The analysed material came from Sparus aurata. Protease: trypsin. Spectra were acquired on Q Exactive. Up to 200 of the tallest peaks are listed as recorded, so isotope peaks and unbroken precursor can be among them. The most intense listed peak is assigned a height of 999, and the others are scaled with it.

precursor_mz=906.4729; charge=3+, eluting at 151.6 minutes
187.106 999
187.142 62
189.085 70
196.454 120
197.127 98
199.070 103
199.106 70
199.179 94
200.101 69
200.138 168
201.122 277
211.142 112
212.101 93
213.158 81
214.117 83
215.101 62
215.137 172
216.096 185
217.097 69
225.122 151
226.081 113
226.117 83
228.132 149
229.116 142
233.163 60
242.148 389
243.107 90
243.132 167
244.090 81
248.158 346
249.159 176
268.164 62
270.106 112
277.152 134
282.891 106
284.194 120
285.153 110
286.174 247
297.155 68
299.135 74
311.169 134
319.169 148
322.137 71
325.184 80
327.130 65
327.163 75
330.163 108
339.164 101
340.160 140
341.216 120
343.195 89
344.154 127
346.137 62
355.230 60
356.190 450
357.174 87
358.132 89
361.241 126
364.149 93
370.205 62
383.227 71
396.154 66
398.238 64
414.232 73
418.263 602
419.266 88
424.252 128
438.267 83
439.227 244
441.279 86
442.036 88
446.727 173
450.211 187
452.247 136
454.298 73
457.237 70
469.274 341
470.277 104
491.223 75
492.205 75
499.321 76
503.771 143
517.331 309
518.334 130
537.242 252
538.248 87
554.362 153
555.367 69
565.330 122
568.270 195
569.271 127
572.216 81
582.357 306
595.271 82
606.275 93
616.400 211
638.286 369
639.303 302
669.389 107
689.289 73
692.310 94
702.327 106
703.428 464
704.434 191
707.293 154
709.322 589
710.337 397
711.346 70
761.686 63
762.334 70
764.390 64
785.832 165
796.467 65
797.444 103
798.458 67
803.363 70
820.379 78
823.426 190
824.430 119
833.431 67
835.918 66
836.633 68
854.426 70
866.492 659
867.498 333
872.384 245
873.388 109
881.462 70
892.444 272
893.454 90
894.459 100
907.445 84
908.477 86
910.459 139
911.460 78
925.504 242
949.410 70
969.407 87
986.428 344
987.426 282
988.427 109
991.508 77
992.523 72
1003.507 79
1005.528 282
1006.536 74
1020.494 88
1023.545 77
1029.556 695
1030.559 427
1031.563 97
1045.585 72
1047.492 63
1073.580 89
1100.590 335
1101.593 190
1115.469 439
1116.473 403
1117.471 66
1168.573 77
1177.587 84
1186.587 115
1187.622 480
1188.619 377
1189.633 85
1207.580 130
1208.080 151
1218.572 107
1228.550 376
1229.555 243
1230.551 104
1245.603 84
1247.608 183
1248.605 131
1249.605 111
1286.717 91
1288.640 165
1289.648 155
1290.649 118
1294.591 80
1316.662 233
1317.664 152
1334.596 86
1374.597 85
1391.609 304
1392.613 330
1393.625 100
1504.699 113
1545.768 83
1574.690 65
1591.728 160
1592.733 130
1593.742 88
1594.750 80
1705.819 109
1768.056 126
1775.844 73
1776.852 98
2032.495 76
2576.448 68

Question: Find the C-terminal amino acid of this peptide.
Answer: Lysine, i.e. K.

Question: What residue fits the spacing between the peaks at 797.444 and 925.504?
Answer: For a gap of 128.060, the match is glutamine (Q), with residue mass 128.059.

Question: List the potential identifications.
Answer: LQNLLSQQFTDLESAYYSVVGLTK
Confidence: 99%

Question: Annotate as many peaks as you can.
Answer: y9 1029.556 | y8 866.492 | y4 418.263 | y11 1187.622 | y7 703.428 | b3 356.190 | y9 isotope 1030.559 | b2 242.148 | y11 isotope 1188.619 | y2 248.158 | b4 469.274 | y10 1100.590 | y8 isotope 867.498 | y5 517.331 | b5 582.357 | y4-17^2+ 201.122 | int(SVV) 286.174 | b8 925.504 | y12 1316.662 | y6 616.400 | y7 isotope 704.434 | y10 isotope 1101.593 | b11 1288.640 | b11 isotope 1289.648 | a5 554.362 | y12 isotope 1317.664 | b2-17 225.122 | b4-17 452.247 | y5 isotope 518.334 | int(SQQ) 344.154 | y3 361.241 | b5-17 565.330 | int(NLL) 341.216 | b11 2nd isotope 1290.649 | int(TDL) 330.163 | b6 669.389 | b4 isotope 470.277 | b7 797.444 | b3-17 339.164 | y9 2nd isotope 1031.563 | int(FTD) 364.149 | int(SVVG) 343.195 | y4 isotope 419.266 | a4 441.279 | b8-17 908.477 | y11 2nd isotope 1189.633 | y5-18 499.321 | int(QFTD) 492.205 | int(SQQF) 491.223 | int(SAY) 322.137 | int(LSQQ) 457.237 | a5 isotope 555.367 | int(FTD-18) 346.137 | int(SVV-18) 268.164

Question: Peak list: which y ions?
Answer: y2, y3, y4, y5, y6, y7, y8, y9, y10, y11 and y12.